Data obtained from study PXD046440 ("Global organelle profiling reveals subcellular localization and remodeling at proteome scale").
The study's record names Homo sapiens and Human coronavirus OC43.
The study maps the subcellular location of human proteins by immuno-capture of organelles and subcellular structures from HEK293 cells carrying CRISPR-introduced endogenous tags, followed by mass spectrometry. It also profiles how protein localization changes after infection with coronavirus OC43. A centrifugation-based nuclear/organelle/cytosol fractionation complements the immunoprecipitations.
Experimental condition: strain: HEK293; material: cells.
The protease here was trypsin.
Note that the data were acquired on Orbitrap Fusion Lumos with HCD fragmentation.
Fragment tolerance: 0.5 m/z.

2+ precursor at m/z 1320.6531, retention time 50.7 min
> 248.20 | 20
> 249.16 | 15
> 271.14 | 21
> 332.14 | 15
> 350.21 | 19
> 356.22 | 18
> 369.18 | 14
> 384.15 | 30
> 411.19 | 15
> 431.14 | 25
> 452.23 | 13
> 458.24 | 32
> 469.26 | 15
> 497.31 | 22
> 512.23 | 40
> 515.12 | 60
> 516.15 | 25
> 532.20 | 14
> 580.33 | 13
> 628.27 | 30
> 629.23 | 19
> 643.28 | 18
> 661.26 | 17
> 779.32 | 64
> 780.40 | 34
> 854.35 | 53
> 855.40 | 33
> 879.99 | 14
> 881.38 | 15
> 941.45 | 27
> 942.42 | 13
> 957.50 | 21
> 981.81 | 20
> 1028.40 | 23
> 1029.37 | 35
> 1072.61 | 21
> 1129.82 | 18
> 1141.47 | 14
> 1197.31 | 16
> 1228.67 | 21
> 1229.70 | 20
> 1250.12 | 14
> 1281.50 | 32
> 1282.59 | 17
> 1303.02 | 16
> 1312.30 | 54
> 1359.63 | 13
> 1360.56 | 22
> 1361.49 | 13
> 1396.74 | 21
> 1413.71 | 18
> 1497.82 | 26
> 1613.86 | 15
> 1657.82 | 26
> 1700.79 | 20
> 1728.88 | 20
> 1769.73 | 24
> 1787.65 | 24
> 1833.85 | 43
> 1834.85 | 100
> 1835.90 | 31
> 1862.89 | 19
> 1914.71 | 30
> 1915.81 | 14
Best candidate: AAGALLTEGEAC[Carbamidomethyl]HMSLSSPELGPLTK
Conf.: very high, 99%
Molecular formula: C112H186N30O39S2; Precursor mass error: -0.7 ppm; Matched intensity: 37%; Bond coverage: 14 of 25; From protein: A-kinase anchor protein 13 (AKAP13, Q12802); Location: 1265-1290; Organism: Homo sapiens; Order not shown by the fragments: A1-A4, T7-E8, G9-H13, P19-E20, P23-L24, T25-K26
Peak identities: 248.20 (y2 +TK); 458.24 (y4 +PL); 515.12 (y5 +G); 628.27 (y6 +L); 854.35 (y8 +PE); 941.45 (y9 +S); 1028.40 (y10 +S); 1141.47 (y11 +L); 1228.67 (y12 +S); 1359.63 (y13 +M); 957.50 (y18^2); 1072.61 (y20^2 +TE); 271.14 (b4); 384.15 (b5 +L); 497.31 (b6 +L); 1281.50 (b13); 580.33 (b7-H2O); 356.22 (a5); 469.26 (a6); 516.15 (y5 isotope); 855.40 (y8 isotope); 942.42 (y9 isotope); 1229.70 (y12 isotope); 1282.59 (b13 isotope)